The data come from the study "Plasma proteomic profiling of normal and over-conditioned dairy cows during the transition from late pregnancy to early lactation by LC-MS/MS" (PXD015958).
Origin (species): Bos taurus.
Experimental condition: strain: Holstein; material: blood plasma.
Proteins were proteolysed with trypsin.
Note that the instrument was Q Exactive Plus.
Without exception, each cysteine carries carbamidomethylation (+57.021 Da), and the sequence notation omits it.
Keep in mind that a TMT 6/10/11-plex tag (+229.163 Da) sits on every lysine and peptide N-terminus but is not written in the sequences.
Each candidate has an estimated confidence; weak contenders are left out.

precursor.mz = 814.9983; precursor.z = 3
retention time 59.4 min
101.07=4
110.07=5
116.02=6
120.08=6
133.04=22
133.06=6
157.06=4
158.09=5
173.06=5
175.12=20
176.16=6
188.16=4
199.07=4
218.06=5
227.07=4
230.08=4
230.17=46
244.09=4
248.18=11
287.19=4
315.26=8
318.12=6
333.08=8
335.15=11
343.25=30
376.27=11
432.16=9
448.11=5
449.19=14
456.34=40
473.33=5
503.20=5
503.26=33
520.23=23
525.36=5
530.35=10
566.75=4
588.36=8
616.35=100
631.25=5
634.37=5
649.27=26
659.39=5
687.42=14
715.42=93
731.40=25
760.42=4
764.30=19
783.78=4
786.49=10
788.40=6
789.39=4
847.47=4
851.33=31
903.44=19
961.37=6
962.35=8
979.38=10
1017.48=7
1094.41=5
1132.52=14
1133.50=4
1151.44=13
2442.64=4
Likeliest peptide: LLCN(deam)GDNDCGDQSDEANCR - very strong, 99%
Calculated monoisotopic mass: 2441.9685 Da
Precursor mass error: +1.9 ppm
Intensity explained: 54%
Bond coverage: 16 of 18
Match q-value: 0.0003
Protein: Complement component C8 beta chain (C8B, F1N102)
Protein positions: 138-156
Order not shown by the fragments: C3-N4, G5-D6
Peak labels:
101.07=4 [imm Q]
110.07=5 [none]
116.02=6 [none]
120.08=6 [none]
133.04=22 [imm C(cam)]
133.06=6 [none]
157.06=4 [none]
158.09=5 [y1-NH3]
173.06=5 [int(N(deam)G)]
175.12=20 [y1]
176.16=6 [none]
188.16=4 [none]
199.07=4 [none]
218.06=5 [int(CG)]
227.07=4 [none]
230.08=4 [int(DN)]
230.17=46 [tag ion]
244.09=4 [int(DQ)]
248.18=11 [none]
287.19=4 [none]
315.26=8 [a1]
318.12=6 [y2-NH3]
333.08=8 [int(CN(deam)G)]
335.15=11 [y2]
343.25=30 [b1]
376.27=11 [none]
432.16=9 [y3-NH3]
448.11=5 [int(CN(deam)GD)]
449.19=14 [y3]
456.34=40 [b2]
473.33=5 [none]
503.20=5 [y4-NH3]
503.26=33 [none]
520.23=23 [y4]
525.36=5 [none]
530.35=10 [none]
566.75=4 [none]
588.36=8 [none]
616.35=100 [none]
631.25=5 [y5-H2O]
634.37=5 [none]
649.27=26 [y5]
659.39=5 [none]
687.42=14 [none]
715.42=93 [none]
731.40=25 [b4]
760.42=4 [none]
764.30=19 [y6]
783.78=4 [none]
786.49=10 [none]
788.40=6 [none]
789.39=4 [none]
847.47=4 [none]
851.33=31 [y7]
903.44=19 [b6]
961.37=6 [y8-H2O]
962.35=8 [y8-NH3]
979.38=10 [y8]
1017.48=7 [b7]
1094.41=5 [y9]
1132.52=14 [b8]
1133.50=4 [none]
1151.44=13 [y10]
2442.64=4 [none]